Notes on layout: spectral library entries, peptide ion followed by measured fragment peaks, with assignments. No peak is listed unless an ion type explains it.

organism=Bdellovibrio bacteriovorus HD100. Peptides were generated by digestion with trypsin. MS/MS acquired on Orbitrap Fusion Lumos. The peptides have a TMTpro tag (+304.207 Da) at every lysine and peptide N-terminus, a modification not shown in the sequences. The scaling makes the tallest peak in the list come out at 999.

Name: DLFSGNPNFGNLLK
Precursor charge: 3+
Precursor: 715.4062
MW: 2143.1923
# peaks
1) (1149.585 70) b(8)
2) (1132.565 20) b(8)-NH3
3) (1035.541 18) b(7)
4) (995.621 67) y(6)
5) (978.596 27) y(6)-NH3
6) (938.489 999) b(6)
7) (921.465 57) b(6)-NH3
8) (920.479 33) b(6)-H2O
9) (910.495 167) a(6)
10) (848.552 292) y(5)
11) (831.526 60) y(5)-NH3
12) (824.447 285) b(5)
13) (806.437 62) y(12)++
14) (791.530 100) y(4)
15) (774.505 24) y(4)-NH3
16) (767.425 182) b(4)
17) (749.413 49) b(4)-H2O
18) (680.393 400) b(3)
19) (677.488 196) y(3)
20) (652.398 55) a(3)
21) (643.319 72) internal-PNFGNL
22) (564.404 879) y(2)
23) (533.325 289) b(2)
24) (530.235 73) internal-PNFGN
25) (451.320 940) y(1)
26) (432.224 28) internal-FGNL
27) (420.241 230) b(1)
28) (416.193 30) internal-PNFG
29) (359.171 83) internal-PNF
30) (319.140 62) internal-NFG
31) (305.214 72) cleaved tag
32) (285.155 34) internal-GNL
33) (259.104 41) internal-SGN
34) (212.103 301) internal-NP
35) (120.081 123) immonium F
Match probability: 99%

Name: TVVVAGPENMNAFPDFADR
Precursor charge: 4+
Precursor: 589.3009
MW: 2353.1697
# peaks
1) (1052.481 130) y(9)
2) (774.502 301) b(5)
3) (720.328 940) y(6)
4) (703.466 370) b(4)
5) (623.276 174) y(5)
6) (604.397 999) b(3)
7) (508.249 552) y(4)
8) (505.328 560) b(2)
9) (487.316 118) b(2)-H2O
10) (472.184 117) internal-PENM
11) (406.262 236) b(1)
12) (360.670 177) y(6)++
13) (341.146 173) internal-PEN
14) (120.081 379) immonium F
Match probability: 99%